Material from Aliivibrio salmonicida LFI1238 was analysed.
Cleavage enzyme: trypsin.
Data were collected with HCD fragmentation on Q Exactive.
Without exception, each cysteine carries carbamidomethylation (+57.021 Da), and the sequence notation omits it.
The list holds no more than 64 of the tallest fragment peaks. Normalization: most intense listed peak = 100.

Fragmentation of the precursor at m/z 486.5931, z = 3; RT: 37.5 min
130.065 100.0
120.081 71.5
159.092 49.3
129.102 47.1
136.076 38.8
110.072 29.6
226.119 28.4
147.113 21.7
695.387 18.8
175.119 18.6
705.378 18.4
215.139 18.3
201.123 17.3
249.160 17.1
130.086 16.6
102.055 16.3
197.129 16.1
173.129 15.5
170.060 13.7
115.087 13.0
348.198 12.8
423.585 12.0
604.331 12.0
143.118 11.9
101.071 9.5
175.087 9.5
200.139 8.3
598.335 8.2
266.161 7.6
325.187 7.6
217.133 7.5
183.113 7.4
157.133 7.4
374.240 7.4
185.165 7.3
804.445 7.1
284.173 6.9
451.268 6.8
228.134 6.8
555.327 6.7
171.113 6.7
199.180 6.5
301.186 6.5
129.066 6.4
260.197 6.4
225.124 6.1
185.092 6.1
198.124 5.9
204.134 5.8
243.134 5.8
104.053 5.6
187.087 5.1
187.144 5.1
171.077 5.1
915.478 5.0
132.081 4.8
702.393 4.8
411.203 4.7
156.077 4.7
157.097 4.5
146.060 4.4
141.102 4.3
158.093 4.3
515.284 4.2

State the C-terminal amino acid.
K = lysine.

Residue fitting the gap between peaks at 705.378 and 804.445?
A residue mass of 99.068, that of valine (V), matches the observed gap of 99.067.

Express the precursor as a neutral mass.
It is 1456.757 Da, since (m/z − 1.00728) × 3 gives that value.

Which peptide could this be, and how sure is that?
{"ELWPQVTTENLK": 0.99}

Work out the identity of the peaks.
{"y1 +K": 147.113, "y2 +L": 260.197, "y3 +N": 374.240, "y5 +TE": 604.331, "y6 +T": 705.378, "y7 +V": 804.445, "y9^2 +PQ": 515.284, "b2 +EL": 243.134, "y1-H2O": 129.102, "y1-NH3": 130.086, "y8-NH3": 915.478, "b2-H2O": 225.124, "b3-H2O": 411.203, "a1": 102.055, "a2": 215.139, "internal PQV": 325.187, "immonium Q": 101.071, "immonium W": 159.092}